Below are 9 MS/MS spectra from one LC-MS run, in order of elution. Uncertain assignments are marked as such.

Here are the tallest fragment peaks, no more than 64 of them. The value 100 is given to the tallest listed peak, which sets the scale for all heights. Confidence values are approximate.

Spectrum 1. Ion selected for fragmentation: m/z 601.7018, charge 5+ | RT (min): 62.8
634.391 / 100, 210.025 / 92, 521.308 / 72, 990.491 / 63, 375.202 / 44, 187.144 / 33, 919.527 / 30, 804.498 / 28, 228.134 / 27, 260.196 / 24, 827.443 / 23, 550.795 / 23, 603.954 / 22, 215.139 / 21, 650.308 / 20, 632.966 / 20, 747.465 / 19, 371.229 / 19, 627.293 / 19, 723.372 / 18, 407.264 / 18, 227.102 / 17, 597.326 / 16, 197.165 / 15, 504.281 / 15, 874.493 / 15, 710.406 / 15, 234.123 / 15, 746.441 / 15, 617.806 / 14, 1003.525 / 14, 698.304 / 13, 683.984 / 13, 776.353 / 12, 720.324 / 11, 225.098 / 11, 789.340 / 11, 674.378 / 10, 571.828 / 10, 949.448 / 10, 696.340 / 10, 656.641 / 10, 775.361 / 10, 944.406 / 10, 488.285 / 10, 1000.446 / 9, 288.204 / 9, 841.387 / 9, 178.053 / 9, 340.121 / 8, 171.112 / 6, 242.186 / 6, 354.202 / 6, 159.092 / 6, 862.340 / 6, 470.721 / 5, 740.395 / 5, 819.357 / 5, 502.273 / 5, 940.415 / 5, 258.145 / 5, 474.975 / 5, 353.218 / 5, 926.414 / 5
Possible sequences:
1. KIEPELHGSNEVHSHDSSTN(deam)GLINFIK selected as M+1 [0.90]
Modified residues: deamidation on N20
Intensity explained: 41%
From protein: Glucose-6-phosphate isomerase (LOC106587569, A0A1S3PV75)
Protein positions: 523-549
Order not shown by the fragments: K1-I2, P4-E5, H7-E11, V12-D16, S18-T19, G21-L22, I26-K27
Fragment ions: 242.186 = b2+, 260.196 = y2+, 353.218 = b3-H2O+, 354.202 = b3-NH3+, 371.229 = b3+, 375.202 = internal INF, 407.264 = y3+, 488.285 = internal LINF, 502.273 = y9-NH3++, 504.281 = y4-NH3+, 521.308 = y4+, 597.326 = b5+, 603.954 = b16+++, 617.806 = b11++, 632.966 = b17+++, 634.391 = y5+, 710.406 = b6+, 804.498 = y7+, 919.527 = y8+

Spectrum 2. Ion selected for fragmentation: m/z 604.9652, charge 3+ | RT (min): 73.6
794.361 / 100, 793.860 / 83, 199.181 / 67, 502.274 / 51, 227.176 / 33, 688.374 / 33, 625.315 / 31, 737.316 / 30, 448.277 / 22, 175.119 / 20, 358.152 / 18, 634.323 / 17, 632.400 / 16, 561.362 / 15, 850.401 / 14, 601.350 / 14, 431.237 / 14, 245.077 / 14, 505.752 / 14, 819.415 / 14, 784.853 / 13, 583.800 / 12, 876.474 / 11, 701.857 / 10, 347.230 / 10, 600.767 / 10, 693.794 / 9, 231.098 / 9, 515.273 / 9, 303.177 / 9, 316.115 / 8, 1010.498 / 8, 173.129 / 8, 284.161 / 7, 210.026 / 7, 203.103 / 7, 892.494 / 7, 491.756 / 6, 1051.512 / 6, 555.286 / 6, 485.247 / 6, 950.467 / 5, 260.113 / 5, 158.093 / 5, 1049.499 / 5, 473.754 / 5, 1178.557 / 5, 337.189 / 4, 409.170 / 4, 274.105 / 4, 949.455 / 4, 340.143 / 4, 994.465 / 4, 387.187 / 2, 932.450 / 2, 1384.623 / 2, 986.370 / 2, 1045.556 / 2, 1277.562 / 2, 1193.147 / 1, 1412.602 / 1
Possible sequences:
1. IILSADETEMSVAQQR and a sodium ion in place of a proton (+21.982 Da), position not fixed by the fragments [0.90]
From protein: Leucine-rich repeat-containing protein DDB_G0290503 isoform X1 (LOC106569441, A0ABM3CUI0)
Protein positions: 2152-2167
Fragment ions: 158.093 = y1-NH3+, 175.119 = y1+, 199.181 = a2+, 203.103 = internal TE-CO, 227.176 = b2+, 231.098 = internal TE, 274.105 = internal SAD, 303.177 = y2+, 387.187 = internal LSAD, 431.237 = y3+, 485.247 = y4-NH3+, 502.274 = y4+, 600.767 = y10++, 688.374 = y6+, 693.794 = y12++, 737.316 = y13++, 784.853 = y14-H2O++, 793.860 = y14++, 794.361 = y14++ 13C, 819.415 = y7+, 850.401 = y15++, 994.465 = b9+, 1049.499 = y9+

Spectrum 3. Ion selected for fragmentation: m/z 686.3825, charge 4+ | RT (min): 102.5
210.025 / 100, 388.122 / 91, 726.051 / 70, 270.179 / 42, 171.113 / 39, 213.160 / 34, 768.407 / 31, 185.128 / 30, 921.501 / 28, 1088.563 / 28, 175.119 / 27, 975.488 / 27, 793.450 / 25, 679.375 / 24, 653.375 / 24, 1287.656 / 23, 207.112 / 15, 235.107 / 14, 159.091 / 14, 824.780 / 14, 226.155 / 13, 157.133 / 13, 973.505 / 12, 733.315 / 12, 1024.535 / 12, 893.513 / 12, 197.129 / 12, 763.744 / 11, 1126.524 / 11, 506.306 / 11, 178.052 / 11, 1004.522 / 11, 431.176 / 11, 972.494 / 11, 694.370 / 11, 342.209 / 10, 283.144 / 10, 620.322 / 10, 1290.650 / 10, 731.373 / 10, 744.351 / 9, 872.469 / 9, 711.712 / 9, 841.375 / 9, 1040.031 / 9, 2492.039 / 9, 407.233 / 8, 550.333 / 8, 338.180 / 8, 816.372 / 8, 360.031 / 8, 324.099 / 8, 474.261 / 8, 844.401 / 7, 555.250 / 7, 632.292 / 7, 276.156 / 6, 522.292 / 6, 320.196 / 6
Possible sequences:
1. GLVLALPKNEEENTALKQVFEGTLK selected as M+1 [0.75]
2. GLVLALPKN(deam)EEENTALKQVFEGTLK [0.05]
3. GLVLALPKNEEEN(deam)TALKQVFEGTLK [0.05]
Either deamidation, or the instrument picked a heavier isotope.
From protein: Mannose-binding protein C (MBL2, B5XEZ1)
Protein positions: 149-173
Fragment ions (best match): 171.113 = b2+, 270.179 = b3+, 694.370 = y6+, 793.450 = y7+, 824.780 = y22+++, 921.501 = y8+, 975.488 = y17++

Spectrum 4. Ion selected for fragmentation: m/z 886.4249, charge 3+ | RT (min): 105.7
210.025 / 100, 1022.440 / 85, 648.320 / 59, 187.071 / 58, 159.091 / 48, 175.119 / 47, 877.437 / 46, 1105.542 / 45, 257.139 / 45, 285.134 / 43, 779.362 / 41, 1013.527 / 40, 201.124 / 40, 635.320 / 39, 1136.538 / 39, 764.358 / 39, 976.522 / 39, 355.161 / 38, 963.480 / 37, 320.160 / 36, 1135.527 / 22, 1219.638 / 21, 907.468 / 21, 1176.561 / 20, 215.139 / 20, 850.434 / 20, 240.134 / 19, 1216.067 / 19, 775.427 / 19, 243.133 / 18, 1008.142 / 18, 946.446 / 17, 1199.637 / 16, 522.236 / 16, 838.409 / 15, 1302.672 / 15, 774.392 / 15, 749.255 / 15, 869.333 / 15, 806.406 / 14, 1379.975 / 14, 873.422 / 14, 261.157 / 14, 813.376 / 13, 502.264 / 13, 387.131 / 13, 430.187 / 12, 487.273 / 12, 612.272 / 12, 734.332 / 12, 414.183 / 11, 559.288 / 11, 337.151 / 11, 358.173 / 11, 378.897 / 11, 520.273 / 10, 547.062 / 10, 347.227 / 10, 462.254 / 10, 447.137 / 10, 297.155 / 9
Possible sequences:
1. GVYVTVGVEGGGC(cam)DGLLNEMGEDTVK selected as M+2 [0.90]
Modified residues: carbamidomethylation on C13
Intensity explained: 22%
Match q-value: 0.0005
From protein: Complement component C8 beta chain (c8b, A0A1S3R506)
Protein positions: 1042-1067
Order not shown by the fragments: G1-Y3, V4-T5, V6-V8, E9-L16, N18-E19, G21-E22, T24-K26
Fragment ions: 320.160 = b3+, 347.227 = y3+, 462.254 = y4+, 502.264 = b5-H2O+, 520.273 = b5+, 648.320 = y6+, 775.427 = b8+, 779.362 = y7+, 1022.440 = y9+, 1135.527 = y10+, 1136.538 = y10+ 13C

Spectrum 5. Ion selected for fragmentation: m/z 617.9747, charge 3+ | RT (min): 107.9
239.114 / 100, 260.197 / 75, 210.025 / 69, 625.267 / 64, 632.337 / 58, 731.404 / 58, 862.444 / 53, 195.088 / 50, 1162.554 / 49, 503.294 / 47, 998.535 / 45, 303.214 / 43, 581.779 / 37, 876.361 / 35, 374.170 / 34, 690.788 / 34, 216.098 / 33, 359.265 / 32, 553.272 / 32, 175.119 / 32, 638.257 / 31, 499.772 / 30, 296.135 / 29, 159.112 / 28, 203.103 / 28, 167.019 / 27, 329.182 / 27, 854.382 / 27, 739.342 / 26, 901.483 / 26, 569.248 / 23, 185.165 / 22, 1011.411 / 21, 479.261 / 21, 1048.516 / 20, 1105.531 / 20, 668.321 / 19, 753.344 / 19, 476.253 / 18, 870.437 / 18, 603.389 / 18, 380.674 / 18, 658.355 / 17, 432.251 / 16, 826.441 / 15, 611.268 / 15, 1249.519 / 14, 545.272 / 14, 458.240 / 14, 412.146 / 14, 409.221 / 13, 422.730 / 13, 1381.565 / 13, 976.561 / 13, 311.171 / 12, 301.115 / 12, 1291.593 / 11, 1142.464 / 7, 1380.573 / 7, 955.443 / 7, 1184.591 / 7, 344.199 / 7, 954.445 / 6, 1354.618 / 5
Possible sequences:
1. THGIC(cam)VADPFEMIVLK plus a sodium ion in place of a proton (+21.982 Da), site not determined [0.90]
Fragment ions: 239.114 = b2+, 260.197 = y2+, 296.135 = b3+, 344.199 = internal MIV, 359.265 = y3+, 409.221 = b4+, 499.772 = y8++, 569.248 = b5+, 603.389 = y5+, 625.267 = b11++, 668.321 = b6+, 690.788 = b12++, 739.342 = internal PFE(na)MIV, 854.382 = b8+, 901.483 = y7+, 998.535 = y8+, 1184.591 = y10+, 1249.519 = b11+, 1380.573 = b12+

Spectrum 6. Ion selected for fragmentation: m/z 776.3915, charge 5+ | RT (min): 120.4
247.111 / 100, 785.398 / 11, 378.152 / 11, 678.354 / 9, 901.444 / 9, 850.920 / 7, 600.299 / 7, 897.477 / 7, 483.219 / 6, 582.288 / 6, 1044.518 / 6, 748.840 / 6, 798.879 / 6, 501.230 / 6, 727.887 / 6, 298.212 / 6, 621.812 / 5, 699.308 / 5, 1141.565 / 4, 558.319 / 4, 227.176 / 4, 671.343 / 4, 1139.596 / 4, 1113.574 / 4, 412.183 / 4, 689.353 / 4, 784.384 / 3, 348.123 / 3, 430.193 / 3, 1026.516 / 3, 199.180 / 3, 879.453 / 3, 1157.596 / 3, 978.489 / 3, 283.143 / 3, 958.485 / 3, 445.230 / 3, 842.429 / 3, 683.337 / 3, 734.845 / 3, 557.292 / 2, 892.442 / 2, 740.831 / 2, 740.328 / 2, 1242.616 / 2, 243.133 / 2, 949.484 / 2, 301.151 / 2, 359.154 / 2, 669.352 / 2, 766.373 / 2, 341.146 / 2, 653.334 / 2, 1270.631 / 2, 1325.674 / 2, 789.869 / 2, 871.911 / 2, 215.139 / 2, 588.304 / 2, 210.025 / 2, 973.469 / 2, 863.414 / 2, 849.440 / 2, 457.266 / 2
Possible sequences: not identified

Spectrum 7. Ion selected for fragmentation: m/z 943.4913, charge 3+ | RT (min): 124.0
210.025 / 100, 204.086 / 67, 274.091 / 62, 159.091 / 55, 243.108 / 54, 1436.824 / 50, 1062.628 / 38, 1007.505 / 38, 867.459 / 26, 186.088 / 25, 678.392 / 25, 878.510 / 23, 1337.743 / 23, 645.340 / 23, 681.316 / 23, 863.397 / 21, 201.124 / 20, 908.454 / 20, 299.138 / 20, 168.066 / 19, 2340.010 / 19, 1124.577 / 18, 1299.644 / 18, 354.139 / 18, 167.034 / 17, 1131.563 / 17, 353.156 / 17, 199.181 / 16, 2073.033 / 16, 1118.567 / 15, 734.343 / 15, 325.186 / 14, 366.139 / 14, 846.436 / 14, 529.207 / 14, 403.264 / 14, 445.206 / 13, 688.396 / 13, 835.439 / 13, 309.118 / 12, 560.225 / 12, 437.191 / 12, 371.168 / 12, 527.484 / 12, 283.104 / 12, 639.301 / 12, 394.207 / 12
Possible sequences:
1. ANGQFGNTQC(cam)TIVVFQALSLFQKQK selected as M+1 [0.85]
Modified residues: carbamidomethylation on C10
Intensity explained: 27%
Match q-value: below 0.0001
From protein: Complement C3 (LOC106569365, A0A1S3LZ12)
Protein positions: 1244-1268
Order not shown by the fragments: A1-N2, F5-V13, F15-Q16, A17-L18, S19-L20, F21-Q22, K23-K25
Fragment ions: 186.088 = b2+, 243.108 = b3+, 353.156 = b4-H2O+, 354.139 = b4-NH3+, 371.168 = b4+, 403.264 = y3+, 678.392 = y5+, 878.510 = y7+, 1062.628 = y9+, 1337.743 = y11+, 1436.824 = y12+

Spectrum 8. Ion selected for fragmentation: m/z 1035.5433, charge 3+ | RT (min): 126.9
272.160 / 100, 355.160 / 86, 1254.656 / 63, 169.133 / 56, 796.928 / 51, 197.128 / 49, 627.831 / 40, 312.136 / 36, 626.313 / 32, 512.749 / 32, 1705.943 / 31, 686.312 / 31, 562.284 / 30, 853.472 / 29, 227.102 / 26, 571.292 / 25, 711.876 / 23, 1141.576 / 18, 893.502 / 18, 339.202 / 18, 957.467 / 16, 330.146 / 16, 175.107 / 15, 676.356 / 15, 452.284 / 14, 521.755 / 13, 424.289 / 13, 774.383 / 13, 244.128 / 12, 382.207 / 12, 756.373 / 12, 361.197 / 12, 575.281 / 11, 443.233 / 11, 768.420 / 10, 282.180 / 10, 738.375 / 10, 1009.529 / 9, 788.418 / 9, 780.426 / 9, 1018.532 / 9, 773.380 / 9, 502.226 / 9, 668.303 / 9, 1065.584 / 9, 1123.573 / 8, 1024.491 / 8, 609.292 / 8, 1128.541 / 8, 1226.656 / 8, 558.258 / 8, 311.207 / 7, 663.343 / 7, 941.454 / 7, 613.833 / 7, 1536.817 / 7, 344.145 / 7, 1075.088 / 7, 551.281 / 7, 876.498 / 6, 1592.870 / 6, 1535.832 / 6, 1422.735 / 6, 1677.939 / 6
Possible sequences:
1. SHHPPQGTVTVLPALGLPMTLPSFPEQPVG [0.90]
Modified residues: none
Precursor error: -2.7 ppm
Intensity explained: 85%
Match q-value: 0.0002
From protein: Fetuin B (fetub, A0A1S3KK24)
Protein positions: 428-457
Order not shown by the fragments: S1-V9, P18-L21, P22-S23, P25-Q27, V29-G30
Fragment ions: 169.133 = internal PV-CO, 175.107 = y2+, 197.128 = internal PV, 227.102 = internal PE, 272.160 = y3+, 282.180 = internal LPA, 312.136 = internal PMT-H2O, 330.146 = internal PMT, 339.202 = internal PALG, 344.145 = b3-H2O+, 355.160 = internal PEQ, 382.207 = y4-H2O+, 443.233 = internal LPMT, 452.284 = internal PALGL, 502.226 = internal FPEQ, 512.749 = b10-H2O++, 521.755 = b10++, 551.281 = internal PEQPV, 558.258 = internal PSFPE, 562.284 = b11-H2O++, 571.292 = b11++, 609.292 = y6-NH3+, 626.313 = y6+, 627.831 = b12++, 676.356 = b13++, 686.312 = internal PSFPEQ, 711.876 = b14++, 768.420 = b15++, 773.380 = y7+, 788.418 = b16-NH3++, 796.928 = b16++, 853.472 = b17++, 941.454 = b9+, 957.467 = y9+, 1009.529 = b20-NH3++, 1024.491 = b10-H2O+, 1065.584 = b21-H2O++, 1123.573 = b11-H2O+, 1141.576 = b11+, 1226.656 = a12+, 1254.656 = b12+, 1422.735 = b14+, 1535.832 = b15+, 1677.939 = a17+, 1705.943 = b17+

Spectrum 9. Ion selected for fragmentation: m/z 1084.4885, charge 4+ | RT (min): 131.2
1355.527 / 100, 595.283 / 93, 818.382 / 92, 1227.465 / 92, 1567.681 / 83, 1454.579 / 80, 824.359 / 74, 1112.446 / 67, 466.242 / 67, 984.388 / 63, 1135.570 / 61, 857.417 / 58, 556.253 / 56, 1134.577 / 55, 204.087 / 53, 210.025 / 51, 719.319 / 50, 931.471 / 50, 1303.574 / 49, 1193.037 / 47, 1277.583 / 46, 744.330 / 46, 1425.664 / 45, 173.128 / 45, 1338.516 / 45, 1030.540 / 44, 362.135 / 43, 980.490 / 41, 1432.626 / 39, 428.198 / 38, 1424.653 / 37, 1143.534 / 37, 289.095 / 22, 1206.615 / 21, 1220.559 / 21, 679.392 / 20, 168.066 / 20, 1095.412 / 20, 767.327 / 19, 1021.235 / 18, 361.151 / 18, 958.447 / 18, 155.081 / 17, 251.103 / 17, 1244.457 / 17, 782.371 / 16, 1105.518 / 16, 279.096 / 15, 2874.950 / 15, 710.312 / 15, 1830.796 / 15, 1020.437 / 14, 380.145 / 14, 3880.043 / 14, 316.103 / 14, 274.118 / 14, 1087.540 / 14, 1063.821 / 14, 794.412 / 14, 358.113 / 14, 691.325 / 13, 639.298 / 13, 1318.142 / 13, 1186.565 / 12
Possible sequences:
1. TVGEGHYITFDGFQYSFPGLC(cam)QYVLVQDQC(cam)GGDEGSFR selected as M+1 [0.98]
Modified residues: carbamidomethylation on C21 and carbamidomethylation on C30
Intensity explained: 59%
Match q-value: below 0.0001
From protein: von Willebrand factor (vwf, A0ABM3CDC4)
Protein positions: 868-905
Order not shown by the fragments: T1-Y7, T9-F10, Q14-F17, P18-V24, G35-R38
Fragment ions: 155.081 = internal PG, 173.128 = a2+, 251.103 = internal YS, 289.095 = internal C(cam)Q, 428.198 = internal PGLC(cam), 466.242 = y4+, 556.253 = internal PGLC(cam)Q, 595.283 = y5+, 639.298 = b12++, 710.312 = y6+, 719.319 = internal PGLC(cam)QY, 744.330 = b7+, 767.327 = y7+, 824.359 = y8+, 857.417 = b8+, 984.388 = y9+, 1095.412 = y10-NH3+, 1105.518 = b10+, 1112.446 = y10+, 1193.037 = y21++, 1220.559 = b11+, 1227.465 = y11+, 1277.583 = b12+, 1338.516 = y12-NH3+, 1355.527 = y12+, 1424.653 = b13+, 1425.664 = b13+ 13C, 1454.579 = y13+, 1567.681 = y14+

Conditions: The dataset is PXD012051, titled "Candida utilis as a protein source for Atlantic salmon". The origin of the sample is Salmo salar. Conditions of this sample: material: blood plasma. Enzyme used for proteolysis: trypsin. Instrument used: Q Exactive.